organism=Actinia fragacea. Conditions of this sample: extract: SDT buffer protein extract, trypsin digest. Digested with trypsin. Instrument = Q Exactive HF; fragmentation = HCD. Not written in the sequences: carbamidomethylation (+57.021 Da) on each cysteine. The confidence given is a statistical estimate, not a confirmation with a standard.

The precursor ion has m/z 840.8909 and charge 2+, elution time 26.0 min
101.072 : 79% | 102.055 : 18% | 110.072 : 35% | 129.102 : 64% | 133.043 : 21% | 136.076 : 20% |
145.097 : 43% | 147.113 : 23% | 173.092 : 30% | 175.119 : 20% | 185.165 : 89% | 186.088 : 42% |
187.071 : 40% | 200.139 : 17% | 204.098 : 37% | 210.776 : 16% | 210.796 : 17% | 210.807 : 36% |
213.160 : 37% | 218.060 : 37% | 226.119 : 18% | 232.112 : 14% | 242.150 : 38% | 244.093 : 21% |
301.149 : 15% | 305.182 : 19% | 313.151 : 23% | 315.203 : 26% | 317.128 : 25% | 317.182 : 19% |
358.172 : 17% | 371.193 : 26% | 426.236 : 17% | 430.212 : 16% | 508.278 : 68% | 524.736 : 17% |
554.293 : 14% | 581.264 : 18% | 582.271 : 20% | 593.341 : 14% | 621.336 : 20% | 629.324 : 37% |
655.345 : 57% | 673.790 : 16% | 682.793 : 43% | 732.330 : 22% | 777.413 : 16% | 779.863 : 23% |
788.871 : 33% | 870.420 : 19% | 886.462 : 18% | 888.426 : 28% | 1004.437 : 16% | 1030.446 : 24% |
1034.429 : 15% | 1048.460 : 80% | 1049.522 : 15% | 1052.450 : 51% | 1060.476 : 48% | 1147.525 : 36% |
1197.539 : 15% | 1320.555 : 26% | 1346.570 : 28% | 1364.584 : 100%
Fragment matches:
- 101.072: imm Q
- 102.055: imm E
- 136.076: imm Y
- 145.097: a2
- 173.092: b2
- 186.088: y2-H2O
- 187.071: y2-NH3
- 204.098: y2
- 301.149: b3
- 313.151: int PTN
- 317.182: y3
- 426.236: int PTNL
- 554.293: int PTNLQ
- 629.324: y6
- 673.790: b12-H2O^2+
- 682.793: b12^2+
- 886.462: y8
- 1034.429: b9-H2O
- 1049.522: y9
- 1052.450: b9
- 1346.570: b12-H2O
- 1364.584: b12
Best match: TAQDESYKEPTNLQG (0.99)
Chemical formula: C70H109N19O29
Monoisotopic mass: 1679.7639 Da
Explained intensity: 37%
Bond coverage: 7 of 14
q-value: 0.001
Protein: Spectrin alpha chain, non-erythrocytic 1-like (LOC116308157, A0A6P8J9G7)
Protein positions: 598-612
Termini: one end was not made by the enzyme